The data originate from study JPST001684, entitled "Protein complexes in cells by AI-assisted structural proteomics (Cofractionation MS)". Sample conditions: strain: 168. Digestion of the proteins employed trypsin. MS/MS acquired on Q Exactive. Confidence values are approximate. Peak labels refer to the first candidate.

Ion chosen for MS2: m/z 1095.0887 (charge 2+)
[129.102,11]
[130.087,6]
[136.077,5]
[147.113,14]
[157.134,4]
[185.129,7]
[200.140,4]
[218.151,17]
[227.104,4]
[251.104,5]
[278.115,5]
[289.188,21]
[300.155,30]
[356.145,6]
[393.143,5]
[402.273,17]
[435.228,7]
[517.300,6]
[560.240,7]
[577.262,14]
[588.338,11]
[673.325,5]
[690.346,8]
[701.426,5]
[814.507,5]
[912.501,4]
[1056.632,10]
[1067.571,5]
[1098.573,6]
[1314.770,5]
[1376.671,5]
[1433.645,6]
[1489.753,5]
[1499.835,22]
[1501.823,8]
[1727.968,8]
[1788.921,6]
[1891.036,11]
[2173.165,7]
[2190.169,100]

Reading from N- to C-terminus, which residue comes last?
Lysine [K].

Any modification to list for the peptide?
No reportable modification.

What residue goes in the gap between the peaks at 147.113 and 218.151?
The gap amounts to 71.038; the matching residue is alanine (A) at residue mass 71.037.

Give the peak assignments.
y(1) +K (147.113), y(2) +A (218.151), y(3) +A (289.188), y(4) +I (402.273), y(5) +D (517.300), y(6) +A (588.338), y(7) +I (701.426), y(8) +L (814.507), y(10) +LE (1056.632), y(14) (1499.835), b(2) +LA (185.129), b(3) +D (300.155), b(5) +YN (577.262), b(6) +I (690.346), y(1)-H2O (129.102), y(1)-NH3 (130.087), y(2)-H2O (200.140), b(5)-NH3 (560.240), b(6)-NH3 (673.325), a(2) (157.134), int YN (278.115), int DYN (393.143), imm(Y) (136.077)

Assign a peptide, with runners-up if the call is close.
LADYNIGEEKLELIADIAAK (confidence 99%)